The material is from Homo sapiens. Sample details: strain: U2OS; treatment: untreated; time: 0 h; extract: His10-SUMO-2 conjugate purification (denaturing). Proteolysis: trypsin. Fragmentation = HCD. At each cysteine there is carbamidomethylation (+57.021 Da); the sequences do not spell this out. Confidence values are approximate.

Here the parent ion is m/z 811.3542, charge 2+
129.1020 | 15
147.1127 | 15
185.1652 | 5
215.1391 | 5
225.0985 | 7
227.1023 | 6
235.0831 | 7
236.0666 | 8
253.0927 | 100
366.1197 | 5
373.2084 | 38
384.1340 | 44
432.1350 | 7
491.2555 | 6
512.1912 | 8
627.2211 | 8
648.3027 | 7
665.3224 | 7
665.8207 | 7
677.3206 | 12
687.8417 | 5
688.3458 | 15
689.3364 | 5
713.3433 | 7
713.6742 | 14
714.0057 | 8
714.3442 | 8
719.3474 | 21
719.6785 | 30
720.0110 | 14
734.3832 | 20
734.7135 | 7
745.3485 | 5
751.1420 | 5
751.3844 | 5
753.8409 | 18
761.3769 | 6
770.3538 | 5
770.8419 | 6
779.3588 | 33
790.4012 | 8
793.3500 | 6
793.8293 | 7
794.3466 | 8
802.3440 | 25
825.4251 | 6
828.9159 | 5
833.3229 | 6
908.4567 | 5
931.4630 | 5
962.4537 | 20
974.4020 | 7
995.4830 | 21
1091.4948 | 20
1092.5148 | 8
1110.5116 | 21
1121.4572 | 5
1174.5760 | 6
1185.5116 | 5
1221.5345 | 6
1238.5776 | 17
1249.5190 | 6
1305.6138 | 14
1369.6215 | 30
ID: DHMQDSFLM[Oxidation]QPEK
Match probability: 0.99
Close rivals: none
Elemental formula: C68H104N18O24S2 | Precursor mass error: +1.6 ppm | Bond coverage: 11 of 12 | Protein: Zinc finger MYM-type protein 2 (ZMYM2, Q9UBW7) | Protein positions: 517-529
Peak labels: 129.1020 is y1-H2O, 147.1127 is y1, 225.0985 is a2, 227.1023 is int(PE), 235.0831 is b2-H2O, 253.0927 is b2, 366.1197 is b3-H2O, 373.2084 is y3, 384.1340 is b3, 512.1912 is b4, 627.2211 is b5, 648.3027 is y5, 753.8409 is y12++, 761.3769 is y6, 779.3588 is prec-CH4SO++, 802.3440 is prec-H2O++, 908.4567 is y7, 974.4020 is b8, 995.4830 is y8, 1092.5148 is y9-H2O, 1110.5116 is y9, 1121.4572 is b9, 1174.5760 is y10-CH4SO, 1221.5345 is y10-NH3, 1238.5776 is y10, 1249.5190 is b10, 1305.6138 is y11-CH4SO, 1369.6215 is y11